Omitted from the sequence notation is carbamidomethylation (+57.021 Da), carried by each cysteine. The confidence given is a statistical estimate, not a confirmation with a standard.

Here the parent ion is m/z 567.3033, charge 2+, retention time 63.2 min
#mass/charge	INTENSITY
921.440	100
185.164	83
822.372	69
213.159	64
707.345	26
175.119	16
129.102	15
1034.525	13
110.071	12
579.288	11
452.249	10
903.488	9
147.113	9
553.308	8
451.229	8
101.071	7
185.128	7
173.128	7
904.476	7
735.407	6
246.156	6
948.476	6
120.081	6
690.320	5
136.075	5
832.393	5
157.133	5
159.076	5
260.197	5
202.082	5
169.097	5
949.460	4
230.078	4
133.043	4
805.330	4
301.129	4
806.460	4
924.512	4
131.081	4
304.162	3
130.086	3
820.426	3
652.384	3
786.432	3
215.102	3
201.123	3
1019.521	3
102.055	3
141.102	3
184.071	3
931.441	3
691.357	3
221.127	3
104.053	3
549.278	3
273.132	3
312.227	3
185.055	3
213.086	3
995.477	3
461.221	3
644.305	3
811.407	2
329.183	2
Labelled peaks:
imm. Q: 101.071
imm. E: 102.055
imm. F: 120.081
y1: 175.119
a2: 185.164
b2: 213.159
internal-VD: 215.102
y2: 304.162
b3: 312.227
y3: 451.229
y7++: 461.221
y4: 579.288
y5-NH3: 690.320
y5: 707.345
y6: 822.372
y7: 921.440
y8: 1034.525
Best candidate: VLVDQQFER, 99%
Chemical formula: C50H80N14O16
Calculated mass: 1132.5877 Da
Precursor error: +3.9 ppm
Bonds covered: 8 of 8
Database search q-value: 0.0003
Measured neutral mass: 1132.592 Da
Order not fixed by the main ion series: none

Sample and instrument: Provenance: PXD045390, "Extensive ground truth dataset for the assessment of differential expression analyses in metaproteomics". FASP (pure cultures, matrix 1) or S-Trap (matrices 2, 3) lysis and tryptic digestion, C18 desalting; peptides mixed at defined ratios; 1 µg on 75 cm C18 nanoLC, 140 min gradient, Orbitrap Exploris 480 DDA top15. For digestion, trypsin was used. Acquisition details: instrument Orbitrap Exploris 480, fragmentation HCD.